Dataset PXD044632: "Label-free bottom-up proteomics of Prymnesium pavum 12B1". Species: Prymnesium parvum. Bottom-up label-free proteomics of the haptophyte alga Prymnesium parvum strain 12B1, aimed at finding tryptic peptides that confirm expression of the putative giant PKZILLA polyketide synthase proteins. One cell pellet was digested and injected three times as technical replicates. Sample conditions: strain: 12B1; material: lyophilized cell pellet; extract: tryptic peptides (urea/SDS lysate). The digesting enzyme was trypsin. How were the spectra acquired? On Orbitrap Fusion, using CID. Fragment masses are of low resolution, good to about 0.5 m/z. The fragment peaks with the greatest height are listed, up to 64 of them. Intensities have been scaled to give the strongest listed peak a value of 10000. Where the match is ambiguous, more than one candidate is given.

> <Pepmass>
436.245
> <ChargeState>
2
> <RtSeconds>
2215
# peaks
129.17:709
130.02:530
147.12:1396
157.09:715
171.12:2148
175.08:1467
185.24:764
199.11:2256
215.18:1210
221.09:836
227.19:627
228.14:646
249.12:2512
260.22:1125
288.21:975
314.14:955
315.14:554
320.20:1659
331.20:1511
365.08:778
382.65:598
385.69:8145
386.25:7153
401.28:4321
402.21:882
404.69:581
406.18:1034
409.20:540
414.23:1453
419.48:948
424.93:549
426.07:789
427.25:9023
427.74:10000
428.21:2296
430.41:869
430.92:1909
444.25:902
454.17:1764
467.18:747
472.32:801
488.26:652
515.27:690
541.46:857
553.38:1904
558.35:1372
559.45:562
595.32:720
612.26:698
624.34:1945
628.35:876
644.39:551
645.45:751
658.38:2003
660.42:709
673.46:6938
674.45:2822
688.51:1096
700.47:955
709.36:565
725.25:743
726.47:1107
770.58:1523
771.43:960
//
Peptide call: DGAALSPLK 85%; or TPDANIIK 5%
More than one sequence is compatible with the scan.
PTMs: none; Chemical formula: C38H66N10O13; Theoretical neutral mass: 870.4811 Da; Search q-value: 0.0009; Species: Prymnesium parvum; Measured neutral mass: 870.475 Da
Fragment matches for the first candidate: 147.12 y1 | 260.22 y2 | 444.25 y4 | 628.35 y6 | 515.27 b6 | 612.26 b7 | 725.25 b8 | 129.17 y1-H2O | 427.25 precursor-H2O++